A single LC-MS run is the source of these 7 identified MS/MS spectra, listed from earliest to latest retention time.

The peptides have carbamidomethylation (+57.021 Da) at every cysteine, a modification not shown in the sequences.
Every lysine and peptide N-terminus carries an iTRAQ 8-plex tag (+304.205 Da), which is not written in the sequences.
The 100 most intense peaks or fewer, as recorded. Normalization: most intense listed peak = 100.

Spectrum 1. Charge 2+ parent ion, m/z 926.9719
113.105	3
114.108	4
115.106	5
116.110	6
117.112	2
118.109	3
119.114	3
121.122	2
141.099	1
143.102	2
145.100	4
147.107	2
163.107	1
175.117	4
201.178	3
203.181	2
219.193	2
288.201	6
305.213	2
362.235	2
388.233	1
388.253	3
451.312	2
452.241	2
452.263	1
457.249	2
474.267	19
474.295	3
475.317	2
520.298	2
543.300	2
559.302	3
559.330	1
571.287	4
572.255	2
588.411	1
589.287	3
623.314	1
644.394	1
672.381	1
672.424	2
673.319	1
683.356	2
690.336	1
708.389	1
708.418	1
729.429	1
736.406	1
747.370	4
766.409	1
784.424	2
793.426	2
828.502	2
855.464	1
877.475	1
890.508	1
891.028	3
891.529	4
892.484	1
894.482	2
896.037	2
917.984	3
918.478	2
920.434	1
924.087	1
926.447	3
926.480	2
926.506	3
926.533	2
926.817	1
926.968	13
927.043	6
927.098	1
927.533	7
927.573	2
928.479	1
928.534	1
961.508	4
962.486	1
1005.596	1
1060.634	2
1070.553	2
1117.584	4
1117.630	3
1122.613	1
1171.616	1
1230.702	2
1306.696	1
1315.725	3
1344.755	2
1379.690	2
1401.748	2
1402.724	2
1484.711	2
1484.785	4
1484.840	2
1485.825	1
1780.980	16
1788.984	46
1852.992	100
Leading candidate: M[+15.9949]GNISPLTGTSGEIR 90%
Formula: C70[13C]7H133N22[15N]O27S
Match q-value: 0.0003
Marked peaks:
mz,ion
175.117,y_1
288.201,y_2
474.267,y_4
1117.584,y_11
559.302,y_11(2+)
1401.748,y_14
452.241,b_1
623.314,b_3
736.406,b_4
1379.690,b_11
457.249,y_4-17
543.300,y_5-18
1315.725,b_11-64
917.984,p-18(2+)
305.213,cleaved tag
113.105,reporter
114.108,reporter
115.106,reporter
116.110,reporter
117.112,reporter
118.109,reporter
119.114,reporter
121.122,reporter
918.478,p-18(2+) 13C

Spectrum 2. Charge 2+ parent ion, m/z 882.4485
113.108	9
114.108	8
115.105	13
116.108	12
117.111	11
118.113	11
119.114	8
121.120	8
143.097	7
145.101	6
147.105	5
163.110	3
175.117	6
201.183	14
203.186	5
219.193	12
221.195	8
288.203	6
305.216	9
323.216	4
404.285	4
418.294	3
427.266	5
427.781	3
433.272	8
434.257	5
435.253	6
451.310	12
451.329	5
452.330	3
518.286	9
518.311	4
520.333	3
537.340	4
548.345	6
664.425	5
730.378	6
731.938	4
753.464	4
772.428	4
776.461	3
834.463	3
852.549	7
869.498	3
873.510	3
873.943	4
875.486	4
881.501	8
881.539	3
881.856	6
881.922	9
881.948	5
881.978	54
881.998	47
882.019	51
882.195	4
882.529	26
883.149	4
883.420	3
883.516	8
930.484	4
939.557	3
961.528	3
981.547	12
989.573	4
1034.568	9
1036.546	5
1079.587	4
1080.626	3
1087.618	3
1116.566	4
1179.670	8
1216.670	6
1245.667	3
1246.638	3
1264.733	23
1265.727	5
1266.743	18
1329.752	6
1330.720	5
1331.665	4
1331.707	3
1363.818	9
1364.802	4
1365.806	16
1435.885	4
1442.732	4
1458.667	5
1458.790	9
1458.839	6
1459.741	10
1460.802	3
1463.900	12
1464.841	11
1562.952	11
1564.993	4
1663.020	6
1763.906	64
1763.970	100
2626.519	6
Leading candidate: QSQWTVPDTELR 90%
Formula: C70[13C]7H122N21[15N]O25
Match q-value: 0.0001
Marked peaks:
mz,ion
175.117,y_1
288.203,y_2
518.286,y_4
730.378,y_6
930.484,y_8
1116.566,y_9
1331.665,y_11
433.272,b_1
1034.568,b_6
1246.638,b_8
873.943,p-17(2+)
113.108,reporter
114.108,reporter
115.105,reporter
116.108,reporter
117.111,reporter
118.113,reporter
119.114,reporter
121.120,reporter

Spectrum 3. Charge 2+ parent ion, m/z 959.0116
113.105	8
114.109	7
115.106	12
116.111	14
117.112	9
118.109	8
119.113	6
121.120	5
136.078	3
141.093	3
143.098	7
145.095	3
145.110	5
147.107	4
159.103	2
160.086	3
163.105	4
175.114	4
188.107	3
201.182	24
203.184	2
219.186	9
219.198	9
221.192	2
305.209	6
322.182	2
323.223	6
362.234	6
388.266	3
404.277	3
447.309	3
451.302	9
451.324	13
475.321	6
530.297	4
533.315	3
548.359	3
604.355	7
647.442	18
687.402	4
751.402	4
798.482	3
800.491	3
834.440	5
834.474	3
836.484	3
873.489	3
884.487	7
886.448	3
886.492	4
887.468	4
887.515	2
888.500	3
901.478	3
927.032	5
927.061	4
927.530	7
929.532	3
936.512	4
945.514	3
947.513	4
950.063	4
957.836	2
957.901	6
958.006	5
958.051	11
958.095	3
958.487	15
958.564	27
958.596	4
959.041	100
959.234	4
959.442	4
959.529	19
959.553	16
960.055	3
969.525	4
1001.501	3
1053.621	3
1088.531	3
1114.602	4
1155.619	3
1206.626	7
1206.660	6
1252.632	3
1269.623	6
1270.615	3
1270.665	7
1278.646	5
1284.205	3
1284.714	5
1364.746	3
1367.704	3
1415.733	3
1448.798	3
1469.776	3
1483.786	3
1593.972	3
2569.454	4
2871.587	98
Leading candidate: GIEM[+15.9949]LYQDPVK 90%
Formula: C72[13C]14H141N19[15N]2O25S
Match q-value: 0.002
Marked peaks:
mz,ion
451.324,y_1
647.442,y_3
362.234,b_1
475.321,b_2
604.355,b_3
751.402,b_4
1155.619,b_7
1367.704,b_9
873.489,y_5-17
687.402,b_4-64
800.491,b_5-64
1252.632,b_8-18
959.041,p(2+)
136.078,imm(Y)
113.105,reporter
114.109,reporter
115.106,reporter
116.111,reporter
117.112,reporter
118.109,reporter
119.113,reporter
121.120,reporter

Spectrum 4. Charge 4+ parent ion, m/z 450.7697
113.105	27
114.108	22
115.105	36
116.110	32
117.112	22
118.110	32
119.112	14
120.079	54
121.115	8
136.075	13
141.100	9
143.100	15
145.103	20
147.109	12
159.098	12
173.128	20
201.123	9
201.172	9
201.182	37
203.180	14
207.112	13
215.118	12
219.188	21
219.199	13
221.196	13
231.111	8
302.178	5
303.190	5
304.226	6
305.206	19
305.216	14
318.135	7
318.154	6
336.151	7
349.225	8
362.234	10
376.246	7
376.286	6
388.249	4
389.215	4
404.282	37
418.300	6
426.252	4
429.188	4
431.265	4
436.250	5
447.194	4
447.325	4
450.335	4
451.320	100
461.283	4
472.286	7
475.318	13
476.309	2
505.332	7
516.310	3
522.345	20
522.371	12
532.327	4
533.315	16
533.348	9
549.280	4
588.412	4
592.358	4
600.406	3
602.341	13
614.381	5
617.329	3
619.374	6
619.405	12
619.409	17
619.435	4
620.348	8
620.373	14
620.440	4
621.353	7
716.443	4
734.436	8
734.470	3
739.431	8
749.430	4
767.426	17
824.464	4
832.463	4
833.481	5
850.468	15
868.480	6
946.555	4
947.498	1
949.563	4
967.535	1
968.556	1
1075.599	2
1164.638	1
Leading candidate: VESFTVVDPAK 99%
Formula: C68[13C]14H134N18[15N]2O24
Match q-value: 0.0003
Marked peaks:
mz,ion
522.345,y_2
619.409,y_3
734.436,y_4
404.282,b_1
533.315,b_2
620.348,b_3
767.426,b_4
868.480,b_5
967.535,b_6
602.341,b_3-18
850.468,b_5-18
376.286,a_1
505.332,a_2
592.358,a_3
739.431,a_4
305.216,cleaved tag
113.105,reporter
114.108,reporter
115.105,reporter
116.110,reporter
117.112,reporter
118.110,reporter
119.112,reporter
121.115,reporter
621.353,b_3 13C

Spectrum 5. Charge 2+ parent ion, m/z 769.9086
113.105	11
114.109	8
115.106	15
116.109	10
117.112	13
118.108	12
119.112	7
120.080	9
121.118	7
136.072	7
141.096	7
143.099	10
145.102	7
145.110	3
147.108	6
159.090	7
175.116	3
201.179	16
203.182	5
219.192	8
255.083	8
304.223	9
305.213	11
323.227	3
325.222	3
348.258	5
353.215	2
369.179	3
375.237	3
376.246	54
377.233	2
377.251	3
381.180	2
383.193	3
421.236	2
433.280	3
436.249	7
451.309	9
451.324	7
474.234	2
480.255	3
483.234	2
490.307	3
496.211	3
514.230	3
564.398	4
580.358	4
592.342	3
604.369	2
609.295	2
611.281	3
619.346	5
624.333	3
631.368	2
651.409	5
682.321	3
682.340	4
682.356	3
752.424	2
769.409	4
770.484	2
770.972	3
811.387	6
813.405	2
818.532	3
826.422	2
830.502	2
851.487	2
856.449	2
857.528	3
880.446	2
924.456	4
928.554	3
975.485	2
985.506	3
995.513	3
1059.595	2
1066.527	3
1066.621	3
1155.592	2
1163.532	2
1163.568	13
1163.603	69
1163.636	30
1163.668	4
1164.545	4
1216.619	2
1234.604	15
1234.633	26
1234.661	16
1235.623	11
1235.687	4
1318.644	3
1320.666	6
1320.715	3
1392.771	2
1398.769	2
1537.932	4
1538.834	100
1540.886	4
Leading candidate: APAALEAMFTGR 99%
Formula: C61[13C]7H111N18[15N]O19S
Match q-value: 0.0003
Marked peaks:
mz,ion
175.116,y_1
480.255,y_4
682.340,y_6
811.387,y_7
924.456,y_8
995.513,y_9
1066.527,y_10
1163.603,y_11
376.246,b_1
928.554,b_7
1059.595,b_8
348.258,a_1
1538.834,p
305.213,cleaved tag
113.105,reporter
114.109,reporter
115.106,reporter
116.109,reporter
117.112,reporter
118.108,reporter
119.112,reporter
121.118,reporter
377.251,b_1 13C

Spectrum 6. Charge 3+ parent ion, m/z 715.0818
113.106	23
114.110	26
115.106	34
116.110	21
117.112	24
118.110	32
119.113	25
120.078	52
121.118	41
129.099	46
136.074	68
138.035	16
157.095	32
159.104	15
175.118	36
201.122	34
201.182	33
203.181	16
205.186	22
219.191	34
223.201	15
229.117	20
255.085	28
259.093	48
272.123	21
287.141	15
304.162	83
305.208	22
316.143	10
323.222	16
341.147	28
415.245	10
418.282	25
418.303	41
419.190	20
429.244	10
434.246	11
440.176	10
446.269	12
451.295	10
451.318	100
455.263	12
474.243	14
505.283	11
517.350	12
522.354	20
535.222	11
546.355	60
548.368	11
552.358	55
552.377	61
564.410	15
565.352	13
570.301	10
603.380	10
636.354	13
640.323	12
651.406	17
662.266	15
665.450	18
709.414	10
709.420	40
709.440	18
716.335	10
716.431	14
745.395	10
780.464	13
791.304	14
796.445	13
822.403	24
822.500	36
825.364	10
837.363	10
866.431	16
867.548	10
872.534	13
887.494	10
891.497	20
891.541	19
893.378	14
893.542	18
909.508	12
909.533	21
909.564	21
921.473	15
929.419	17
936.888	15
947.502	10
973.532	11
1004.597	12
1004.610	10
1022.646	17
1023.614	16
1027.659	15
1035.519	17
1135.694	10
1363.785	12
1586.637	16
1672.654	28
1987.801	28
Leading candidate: LQYLSLLDNNITK 99%
Formula: C83[13C]14H163N23[15N]2O28
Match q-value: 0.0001
Marked peaks:
mz,ion
451.318,y_1
552.358,y_2
665.450,y_3
893.542,y_5
418.303,b_1
546.355,b_2
709.420,b_3
822.500,b_4
909.533,b_5
1135.694,b_7
1004.610,b_6-18
709.414,p-17(3+)
136.074,imm(Y)
113.106,reporter
114.110,reporter
115.106,reporter
116.110,reporter
117.112,reporter
118.110,reporter
119.113,reporter
121.118,reporter

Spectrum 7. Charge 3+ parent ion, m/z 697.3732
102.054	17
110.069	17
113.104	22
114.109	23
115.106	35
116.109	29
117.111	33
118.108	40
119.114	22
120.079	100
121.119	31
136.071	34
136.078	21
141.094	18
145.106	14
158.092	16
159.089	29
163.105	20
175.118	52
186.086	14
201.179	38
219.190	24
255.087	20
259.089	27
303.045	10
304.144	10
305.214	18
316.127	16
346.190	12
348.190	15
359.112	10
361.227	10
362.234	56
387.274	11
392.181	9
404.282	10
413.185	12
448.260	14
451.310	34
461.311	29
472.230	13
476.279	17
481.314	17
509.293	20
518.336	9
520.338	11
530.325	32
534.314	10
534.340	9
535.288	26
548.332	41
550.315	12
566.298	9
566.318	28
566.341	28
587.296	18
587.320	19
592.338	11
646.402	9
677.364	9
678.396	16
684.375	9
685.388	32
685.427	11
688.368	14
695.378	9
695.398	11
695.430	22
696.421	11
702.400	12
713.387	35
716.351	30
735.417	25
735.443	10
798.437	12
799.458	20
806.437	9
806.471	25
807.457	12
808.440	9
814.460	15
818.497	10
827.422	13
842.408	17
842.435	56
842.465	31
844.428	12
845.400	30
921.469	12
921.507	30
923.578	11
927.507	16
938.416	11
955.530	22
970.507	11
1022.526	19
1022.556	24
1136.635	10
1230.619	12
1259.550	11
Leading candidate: GFGFELLTDAGQYVIR 99%
Formula: C90[13C]7H148N23[15N]O27
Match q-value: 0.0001
Marked peaks:
mz,ion
175.118,y_1
387.274,y_3
678.396,y_5
735.417,y_6
806.437,y_7
921.469,y_8
1022.526,y_9
362.234,b_1
509.293,b_2
566.318,b_3
713.387,b_4
842.435,b_5
955.530,b_6
158.092,y_1-17
695.378,b_4-18
481.314,a_2
102.054,imm(E)
136.078,imm(Y)
305.214,cleaved tag
113.104,reporter
114.109,reporter
115.106,reporter
116.109,reporter
117.111,reporter
118.108,reporter
119.114,reporter
121.119,reporter

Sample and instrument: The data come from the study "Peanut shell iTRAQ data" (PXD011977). The sample was obtained from Arachis hypogaea. Recorded for this sample: run type: fraction series; material: shell; extract: high-pH reversed-phase peptide fraction; itraq channels: mixed treatment conditions. Digestion protease: trypsin. Analysis was carried out on TripleTOF 5600.